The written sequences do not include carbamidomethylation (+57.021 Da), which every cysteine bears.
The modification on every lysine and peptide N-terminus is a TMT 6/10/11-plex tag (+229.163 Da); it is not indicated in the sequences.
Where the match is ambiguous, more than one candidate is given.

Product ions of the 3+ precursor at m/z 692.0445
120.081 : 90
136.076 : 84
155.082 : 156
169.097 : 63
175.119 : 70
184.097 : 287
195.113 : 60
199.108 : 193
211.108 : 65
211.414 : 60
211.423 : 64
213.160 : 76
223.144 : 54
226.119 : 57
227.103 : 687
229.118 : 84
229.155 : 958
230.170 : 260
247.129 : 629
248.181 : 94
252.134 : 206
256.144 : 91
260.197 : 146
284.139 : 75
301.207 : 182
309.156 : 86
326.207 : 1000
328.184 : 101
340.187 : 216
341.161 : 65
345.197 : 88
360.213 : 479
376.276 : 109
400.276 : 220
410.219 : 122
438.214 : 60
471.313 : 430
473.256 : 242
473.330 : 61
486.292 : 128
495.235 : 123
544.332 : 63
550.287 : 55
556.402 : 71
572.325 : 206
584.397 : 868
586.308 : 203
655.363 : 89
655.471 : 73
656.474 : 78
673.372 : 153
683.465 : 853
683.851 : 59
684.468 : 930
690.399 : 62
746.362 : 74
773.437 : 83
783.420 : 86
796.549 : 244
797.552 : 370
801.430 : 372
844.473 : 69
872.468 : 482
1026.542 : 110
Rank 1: DQVTQAPGPWGPATLPPL
Match probability: 0.99
Runners-up: none
Mods: only the fixed ones
Formula: C93[13C]4H149N22[15N]O27
Explained intensity: 34%
Measured neutral mass: 2073.112 Da
What each peak is:
int APG: 226.119
y2: 229.155
whole tag: 230.170
int PGP: 252.134
y3: 326.207
int GPW: 341.161
b1: 345.197
int PGPW: 438.214
b2: 473.256
int PGPWG: 495.235
a3: 544.332
b3: 572.325
b4-H2O: 655.363
b4: 673.372
a5: 773.437
b5-H2O: 783.420
b5: 801.430
a6: 844.473
b6: 872.468
b8: 1026.542

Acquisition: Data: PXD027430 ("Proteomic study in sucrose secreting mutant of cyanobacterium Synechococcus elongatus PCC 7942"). Sample species: Synechococcus elongatus PCC 7942 = FACHB-805. Conditions of this sample: strain: PCC 7942. Proteolysis: trypsin. Instrument | Q Exactive HF.